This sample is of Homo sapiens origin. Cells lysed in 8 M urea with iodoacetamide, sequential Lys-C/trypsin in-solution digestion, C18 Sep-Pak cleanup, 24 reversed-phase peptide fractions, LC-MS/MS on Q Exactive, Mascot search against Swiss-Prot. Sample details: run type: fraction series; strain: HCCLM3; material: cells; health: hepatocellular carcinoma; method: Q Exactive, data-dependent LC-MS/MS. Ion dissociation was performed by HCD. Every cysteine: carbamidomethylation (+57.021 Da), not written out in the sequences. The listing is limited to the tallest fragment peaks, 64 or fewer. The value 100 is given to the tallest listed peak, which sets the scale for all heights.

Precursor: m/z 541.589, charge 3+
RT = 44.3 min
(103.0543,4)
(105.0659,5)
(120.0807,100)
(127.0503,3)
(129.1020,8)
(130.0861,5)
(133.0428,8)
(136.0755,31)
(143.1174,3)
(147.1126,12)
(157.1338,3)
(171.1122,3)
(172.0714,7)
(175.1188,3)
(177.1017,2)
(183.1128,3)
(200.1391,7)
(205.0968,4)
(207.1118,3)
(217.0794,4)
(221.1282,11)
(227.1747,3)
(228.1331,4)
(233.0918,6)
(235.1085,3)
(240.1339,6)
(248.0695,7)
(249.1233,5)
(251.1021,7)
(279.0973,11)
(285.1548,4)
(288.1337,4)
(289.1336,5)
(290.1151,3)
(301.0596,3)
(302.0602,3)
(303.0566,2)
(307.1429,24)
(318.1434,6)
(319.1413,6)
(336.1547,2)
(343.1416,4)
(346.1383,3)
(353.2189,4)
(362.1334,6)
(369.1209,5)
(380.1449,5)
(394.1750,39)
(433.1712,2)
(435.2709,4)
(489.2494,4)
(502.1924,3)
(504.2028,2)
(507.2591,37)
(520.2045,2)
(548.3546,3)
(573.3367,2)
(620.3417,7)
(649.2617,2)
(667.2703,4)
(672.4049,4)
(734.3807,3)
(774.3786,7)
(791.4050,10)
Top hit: YDTFSAFGNILSCK
Match probability: 99%
Elemental formula: C73H107N17O23S | Theoretical neutral mass: 1621.7446 Da | Bonds covered: 9 of 13 | Precursor neutral mass: 1621.745 Da | Order taken from the database: Y1-D2, F4-F7
Peaks accounted for: 120.0807 -> imm F, 129.1020 -> y(1)-H2O, 130.0861 -> y(1)-NH3, 133.0428 -> imm C(cam), 136.0755 -> imm Y, 147.1126 -> y(1), 172.0714 -> int. GN, 177.1017 -> int. FG-CO, 200.1391 -> int. NI-CO, 205.0968 -> int. FG, 207.1118 -> int. FS-CO, 217.0794 -> int. DT, 221.1282 -> int. TF-CO, 227.1747 -> int. IL, 228.1331 -> int. NI, 235.1085 -> int. FS, 248.0695 -> int. SC, 249.1233 -> int. TF, 251.1021 -> a(2), 279.0973 -> b(2), 285.1548 -> int. GNI, 289.1336 -> y(2)-H2O, 290.1151 -> y(2)-NH3, 307.1429 -> y(2), 318.1434 -> int. TFS-H2O, 319.1413 -> int. FGN, 336.1547 -> int. TFS, 362.1334 -> b(3)-H2O, 380.1449 -> b(3), 394.1750 -> y(3), 489.2494 -> y(4)-H2O, 507.2591 -> y(4), 620.3417 -> y(5), 667.2703 -> b(6)-H2O, 734.3807 -> y(6), 774.3786 -> y(7)-NH3, 791.4050 -> y(7)